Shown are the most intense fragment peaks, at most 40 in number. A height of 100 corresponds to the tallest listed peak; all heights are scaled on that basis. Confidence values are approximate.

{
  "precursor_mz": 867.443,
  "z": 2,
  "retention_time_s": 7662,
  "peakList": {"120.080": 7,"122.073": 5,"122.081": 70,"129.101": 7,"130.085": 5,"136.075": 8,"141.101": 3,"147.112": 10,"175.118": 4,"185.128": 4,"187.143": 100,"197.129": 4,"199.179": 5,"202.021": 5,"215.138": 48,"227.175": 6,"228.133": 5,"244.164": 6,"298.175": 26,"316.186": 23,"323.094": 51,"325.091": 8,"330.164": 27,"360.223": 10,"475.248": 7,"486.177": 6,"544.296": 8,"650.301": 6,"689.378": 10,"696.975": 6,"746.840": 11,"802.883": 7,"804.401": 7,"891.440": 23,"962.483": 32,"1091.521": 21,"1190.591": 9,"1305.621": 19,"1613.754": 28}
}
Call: TITLDVEASDTIDNVK, 99%
PTMs: none
Calculated monoisotopic mass: 1732.8731 Da
Intensity explained: 61%
Bond coverage: 12 of 15
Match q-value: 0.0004
Stretches of unproven order: T1-I2, T11-I12, N14-V15
Matched peaks: {"129.101": "y1-H2O", "130.085": "y1-NH3", "147.112": "y1", "187.143": "a2", "197.129": "b2-H2O", "215.138": "b2", "298.175": "b3-H2O", "316.186": "b3", "330.164": "TLD internal", "360.223": "y3", "475.248": "y4", "544.296": "b5", "689.378": "y6", "804.401": "y7", "891.440": "y8", "962.483": "y9", "1091.521": "y10", "1190.591": "y11", "1305.621": "y12"}

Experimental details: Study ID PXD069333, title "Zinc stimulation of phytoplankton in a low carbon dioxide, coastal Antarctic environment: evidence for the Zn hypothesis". Recorded for this sample: organism: marine phytoplankton community (marine metagenome); material: seawater particulate biomass on GFF filter; setting: coastal Antarctic surface ocean, shipboard incubation; treatment: iron. Proteins were subjected to digestion with trypsin. Instrument used: Orbitrap Fusion.